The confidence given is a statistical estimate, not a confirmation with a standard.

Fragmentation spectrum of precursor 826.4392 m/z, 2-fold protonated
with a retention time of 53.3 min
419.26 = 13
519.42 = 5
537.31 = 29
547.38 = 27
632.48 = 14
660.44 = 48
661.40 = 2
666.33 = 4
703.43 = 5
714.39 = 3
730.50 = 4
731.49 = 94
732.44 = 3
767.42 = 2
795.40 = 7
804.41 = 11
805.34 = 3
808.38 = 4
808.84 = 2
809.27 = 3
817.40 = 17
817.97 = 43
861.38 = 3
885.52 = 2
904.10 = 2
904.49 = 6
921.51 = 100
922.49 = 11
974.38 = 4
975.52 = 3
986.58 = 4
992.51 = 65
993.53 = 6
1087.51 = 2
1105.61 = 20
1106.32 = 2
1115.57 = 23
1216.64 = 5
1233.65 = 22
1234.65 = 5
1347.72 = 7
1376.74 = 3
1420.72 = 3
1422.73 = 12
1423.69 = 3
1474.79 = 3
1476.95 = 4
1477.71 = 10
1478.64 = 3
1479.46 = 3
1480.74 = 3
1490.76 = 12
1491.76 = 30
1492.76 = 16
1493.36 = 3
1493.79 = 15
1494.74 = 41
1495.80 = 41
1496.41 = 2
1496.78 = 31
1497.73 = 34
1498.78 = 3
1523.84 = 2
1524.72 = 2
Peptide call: [+304.2071]-NQIAPGTEGGFTR
Match probability: 99%
Modified residues: a TMTpro tag on the N-terminus
Chemical formula: C65[13C]7H115N19[15N]2O23
Calculated mass: 1650.8650 Da
Error: -0.7 ppm
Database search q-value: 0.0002
Taxon: Streptomyces formicae
Neutral mass: 1650.864 Da
Matched peaks:
- 921.51: y9
- 731.49: b4
- 992.51: y10
- 660.44: b3
- 537.31: y5
- 547.38: b2
- 1115.57: b8
- 1233.65: y12
- 1105.61: y11
- 817.40: prec-H2O++
- 632.48: a3
- 419.26: b1
- 922.49: y9 iso1
- 1477.71: b12
- 904.49: y9-NH3
- 993.53: y10 iso1
- 703.43: a4
- 1234.65: y12 iso1
- 1216.64: y12-NH3
- 986.58: b7
- 666.33: y6
- 732.44: b4 iso1
- 1376.74: b11
- 714.39: b4-NH3
- 1478.64: b12 iso1
- 661.40: b3 iso1
- 767.42: y7
- 885.52: b6

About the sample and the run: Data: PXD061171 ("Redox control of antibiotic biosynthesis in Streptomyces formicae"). The material is from Streptomyces formicae. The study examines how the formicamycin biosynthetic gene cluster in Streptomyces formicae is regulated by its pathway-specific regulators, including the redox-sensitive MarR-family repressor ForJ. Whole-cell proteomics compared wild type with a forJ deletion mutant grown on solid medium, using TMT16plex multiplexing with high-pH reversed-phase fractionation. Conditions of this sample: material: whole-cell biomass; medium: SFM agar; time: 5 days growth. Digestion of the proteins employed trypsin. Note that the data were acquired on Orbitrap Eclipse with CID fragmentation. Fragments were measured at unit resolution, so match them within 0.5 m/z.